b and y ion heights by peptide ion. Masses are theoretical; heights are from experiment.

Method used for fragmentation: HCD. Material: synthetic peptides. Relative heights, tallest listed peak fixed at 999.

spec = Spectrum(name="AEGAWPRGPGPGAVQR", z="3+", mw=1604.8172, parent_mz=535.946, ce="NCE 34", data=[(175.119, 92, "y1"), (201.087, 162, "b2"), (258.108, 122, "b3"), (303.178, 9, "y2"), (314.182, 24, "y6(2+)"), (329.146, 29, "b4"), (391.219, 9, "y8(2+)"), (402.246, 10, "y3"), (419.730, 6, "y9(2+)"), (473.283, 14, "y4"), (497.781, 32, "y10(2+)"), (515.225, 18, "b5"), (530.305, 30, "y5"), (546.307, 679, "y11(2+)"), (627.357, 29, "y6"), (639.347, 389, "y12(2+)"), (674.865, 110, "y13(2+)"), (684.379, 23, "y7"), (703.376, 999, "y14(2+)"), (767.897, 61, "y15(2+)"), (781.432, 28, "y8"), (825.400, 8, "b8"), (838.453, 81, "y9")])

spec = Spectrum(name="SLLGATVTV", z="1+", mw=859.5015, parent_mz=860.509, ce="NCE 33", data=[(201.123, 999, "b2"), (219.134, 497, "y2"), (314.207, 395, "b3"), (318.202, 37, "y3"), (371.229, 290, "b4"), (442.266, 368, "b5"), (543.314, 252, "b6"), (642.382, 89, "b7"), (743.430, 41, "b8")])

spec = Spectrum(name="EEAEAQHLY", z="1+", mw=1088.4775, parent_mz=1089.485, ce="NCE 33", data=[(259.092, 77, "b2"), (295.165, 100, "y2"), (330.130, 161, "b3"), (432.224, 952, "y3"), (459.172, 156, "b4"), (530.209, 231, "b5"), (560.283, 69, "y4"), (631.320, 160, "y5"), (658.268, 244, "b6"), (760.362, 36, "y6"), (795.327, 999, "b7"), (831.400, 98, "y7"), (908.411, 530, "b8")])